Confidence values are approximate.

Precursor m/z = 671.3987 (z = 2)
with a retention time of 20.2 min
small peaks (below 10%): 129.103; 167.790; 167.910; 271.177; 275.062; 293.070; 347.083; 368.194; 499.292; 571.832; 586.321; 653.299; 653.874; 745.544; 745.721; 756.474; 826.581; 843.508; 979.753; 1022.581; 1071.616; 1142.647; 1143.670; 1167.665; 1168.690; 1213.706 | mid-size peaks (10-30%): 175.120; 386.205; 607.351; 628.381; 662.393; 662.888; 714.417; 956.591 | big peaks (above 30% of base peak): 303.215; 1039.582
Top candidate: KAADLSKPIDKR
Reliability: high, 99%
PTMs: none; Formula: C58H104N18O18; Error: +3.9 ppm; Backbone bonds with an ion: 9 of 11; Precursor neutral mass: 1340.783 Da; Stretches of unproven order: P8-D10
Fragment assignments:
ion	m/z
y2	303.22
b10	1039.58
prec-17^2+	662.89
prec-18^2+	662.39
y5	628.38
b7	714.42
y1	175.12
y11^2+	607.35
b4	386.21
y8	956.59
y7	843.51
y10^2+	571.83
y6	756.47
b5	499.29
y9	1071.62
b6	586.32
y10	1142.65
b3	271.18
b4-18	368.19

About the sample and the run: The biological material was derived from Homo sapiens. Digestion enzyme: trypsin. Note that fragmentation was by HCD.